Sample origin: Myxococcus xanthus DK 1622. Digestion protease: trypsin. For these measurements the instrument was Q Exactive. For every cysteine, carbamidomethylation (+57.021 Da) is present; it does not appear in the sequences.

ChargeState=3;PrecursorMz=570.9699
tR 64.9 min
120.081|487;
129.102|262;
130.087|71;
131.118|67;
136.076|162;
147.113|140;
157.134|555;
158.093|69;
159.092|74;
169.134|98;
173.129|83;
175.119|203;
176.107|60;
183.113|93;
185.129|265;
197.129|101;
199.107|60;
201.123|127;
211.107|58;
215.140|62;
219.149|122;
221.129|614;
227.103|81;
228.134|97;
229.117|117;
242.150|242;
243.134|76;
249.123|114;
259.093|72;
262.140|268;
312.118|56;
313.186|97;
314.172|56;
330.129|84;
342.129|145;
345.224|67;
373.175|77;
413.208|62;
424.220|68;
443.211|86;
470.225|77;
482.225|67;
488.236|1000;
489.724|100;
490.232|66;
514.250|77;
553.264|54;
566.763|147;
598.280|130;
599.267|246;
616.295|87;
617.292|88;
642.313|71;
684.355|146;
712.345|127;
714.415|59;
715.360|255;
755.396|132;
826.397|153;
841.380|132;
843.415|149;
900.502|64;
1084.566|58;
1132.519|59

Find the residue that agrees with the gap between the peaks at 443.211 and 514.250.
The step is 71.039; alanine (A) has residue mass 71.037 and matches it.

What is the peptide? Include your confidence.
ALEEALGALQVQPEDK (confidence 0.99)

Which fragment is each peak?
y4 = 488.24, a2 = 157.13, y2 = 262.14, b2 = 185.13, y1-H2O = 129.10, y6 = 715.36, y5-NH3 = 599.27, int(LQ) = 242.15, y7-NH3 = 826.40, y7 = 843.42, b7 = 684.36, int(PED) = 342.13, y1 = 147.11, b8 = 755.40, y5-H2O = 598.28, int(QV) = 228.13, int(ALQ) = 313.19, y5 = 616.30, b4 = 443.21, int(EEA) = 330.13, int(PE) = 227.10, y4-H2O = 470.23, y3-H2O = 373.18, b5 = 514.25, int(LE) = 243.13, int(EE) = 259.09, y1-NH3 = 130.09, y7-H2O++ = 413.21, int(LE-CO) = 215.14, int(PE-CO) = 199.11, y10 = 1084.57, int(EEA-H2O) = 312.12, b3 = 314.17

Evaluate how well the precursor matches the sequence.
With a calculated m/z of 570.9685, the error comes to +2.5 ppm.

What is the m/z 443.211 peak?
The peak at m/z 443.211 is the ion b4, which here means the first 4 residues (ALEE), charge 1+.